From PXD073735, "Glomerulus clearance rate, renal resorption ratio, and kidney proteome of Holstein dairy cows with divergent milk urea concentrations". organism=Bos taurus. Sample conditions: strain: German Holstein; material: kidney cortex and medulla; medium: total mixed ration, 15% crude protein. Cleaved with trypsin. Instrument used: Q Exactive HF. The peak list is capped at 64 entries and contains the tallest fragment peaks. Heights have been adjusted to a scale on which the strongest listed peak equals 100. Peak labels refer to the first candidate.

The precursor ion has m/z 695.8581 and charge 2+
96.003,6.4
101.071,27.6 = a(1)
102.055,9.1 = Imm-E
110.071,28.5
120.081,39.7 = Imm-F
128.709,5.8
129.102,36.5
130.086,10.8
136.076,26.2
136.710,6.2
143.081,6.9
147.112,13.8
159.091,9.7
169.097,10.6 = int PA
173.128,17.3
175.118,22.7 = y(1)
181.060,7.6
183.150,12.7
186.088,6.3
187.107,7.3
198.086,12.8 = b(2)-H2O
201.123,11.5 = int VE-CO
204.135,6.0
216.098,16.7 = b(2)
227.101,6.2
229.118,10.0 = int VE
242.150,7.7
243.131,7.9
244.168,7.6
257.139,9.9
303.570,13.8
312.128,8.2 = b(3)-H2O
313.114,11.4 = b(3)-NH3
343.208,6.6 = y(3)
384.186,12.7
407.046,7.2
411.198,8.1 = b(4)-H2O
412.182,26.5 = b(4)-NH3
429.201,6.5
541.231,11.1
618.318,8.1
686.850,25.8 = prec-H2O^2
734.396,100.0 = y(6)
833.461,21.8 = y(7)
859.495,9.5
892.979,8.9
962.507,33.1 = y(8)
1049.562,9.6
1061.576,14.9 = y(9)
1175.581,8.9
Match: QSNVEVPFFPAR
Probability: 99%
Formula: C64H95N17O18; Calculated mass: 1389.7041 Da; Precursor mass error: -1.8 ppm; Intensity explained: 55%; Bond coverage: 7 of 11; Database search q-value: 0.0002; Protein: Iron-responsive element-binding protein 2 (IREB2, A0A3Q1MUL6); Organism: Bos taurus; Order not fixed by the main ion series: Q1-S2, P7-F9, P10-A11